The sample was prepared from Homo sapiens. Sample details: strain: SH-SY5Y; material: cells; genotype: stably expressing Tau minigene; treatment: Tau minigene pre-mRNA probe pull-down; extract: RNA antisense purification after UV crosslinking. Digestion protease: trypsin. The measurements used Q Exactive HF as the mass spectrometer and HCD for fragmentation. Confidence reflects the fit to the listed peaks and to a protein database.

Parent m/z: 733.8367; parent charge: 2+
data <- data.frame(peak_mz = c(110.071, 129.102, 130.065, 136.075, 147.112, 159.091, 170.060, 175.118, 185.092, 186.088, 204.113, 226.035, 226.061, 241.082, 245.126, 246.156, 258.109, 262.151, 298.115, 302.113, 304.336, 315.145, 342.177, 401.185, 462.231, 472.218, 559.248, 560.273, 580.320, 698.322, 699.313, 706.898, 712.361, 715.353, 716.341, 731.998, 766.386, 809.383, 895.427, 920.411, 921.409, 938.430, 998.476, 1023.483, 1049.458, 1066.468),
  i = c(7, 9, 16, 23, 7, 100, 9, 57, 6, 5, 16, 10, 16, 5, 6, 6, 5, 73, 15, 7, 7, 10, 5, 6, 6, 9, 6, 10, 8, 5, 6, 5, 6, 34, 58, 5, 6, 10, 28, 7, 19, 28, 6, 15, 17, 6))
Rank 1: VDWQENDFSK[+43.0058]R, probability 90%
PTMs: carbamylation on K10
Precursor mass error: +0.2 ppm
Matched intensity: 35%
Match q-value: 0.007
Protein match: Acetyl-CoA carboxylase 1 (ACACA, Q13085)
Residues: 267-277
Neutral mass: 1465.659 Da
Order not shown by the fragments: V1-W3, N6-D7, F8-K10
Peak assignments: Imm-W = 159.09 | y(1) = 175.12 | b(3) = 401.19 | y(4) = 580.32 | y(6) = 809.38 | y(7)-18 = 920.41 | y(7)-17 = 921.41 | y(7) = 938.43 | y(8)-17 = 1049.46